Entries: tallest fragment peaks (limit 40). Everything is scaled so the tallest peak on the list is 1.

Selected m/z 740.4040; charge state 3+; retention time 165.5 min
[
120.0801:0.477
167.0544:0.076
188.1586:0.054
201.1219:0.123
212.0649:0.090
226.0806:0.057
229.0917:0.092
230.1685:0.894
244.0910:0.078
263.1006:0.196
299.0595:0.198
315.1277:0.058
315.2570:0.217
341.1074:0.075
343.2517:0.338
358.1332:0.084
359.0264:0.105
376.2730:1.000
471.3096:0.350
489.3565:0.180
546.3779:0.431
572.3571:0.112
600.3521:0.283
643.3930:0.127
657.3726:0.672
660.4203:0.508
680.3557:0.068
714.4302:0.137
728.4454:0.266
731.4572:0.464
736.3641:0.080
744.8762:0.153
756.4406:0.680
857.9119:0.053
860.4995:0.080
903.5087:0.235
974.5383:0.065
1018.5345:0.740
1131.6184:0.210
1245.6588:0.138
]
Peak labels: Imm-F 120.0801; internal NE-H2O 226.0806; internal NN 229.0917; tag ion 230.1685; internal NE 244.0910; internal FD 263.1006; internal QEG 315.1277; a1+ 315.2570; b1+ 343.2517; internal NNE 358.1332; y1+ 376.2730; b2+ 471.3096; y2+ 489.3565; y3+ 546.3779; a3+ 572.3571; b3+ 600.3521; y4-NH3+ 643.3930; b4+ 657.3726; y4+ 660.4203; y5-NH3+ 714.4302; a5+ 728.4454; y5+ 731.4572; b5+ 756.4406; y6+ 860.4995; b6+ 903.5087; y7+ 974.5383; b7+ 1018.5345; b8+ 1131.6184; b9+ 1245.6588
Proposed peptides: {"(tmt)-IQEGVFDINNEANGIK(tmt)": "99%"}
PTMs: a TMT 6/10/11-plex tag on the N-terminus and a TMT 6/10/11-plex tag on K16
Theoretical neutral mass: 2218.1999 Da
Cleavages seen: 15 of 15
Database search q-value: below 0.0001
Measured neutral mass: 2218.190 Da

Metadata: Species in the dataset: Mus musculus and Rattus norvegicus. Proteolysis: trypsin. Acquisition instrument: Q Exactive HF.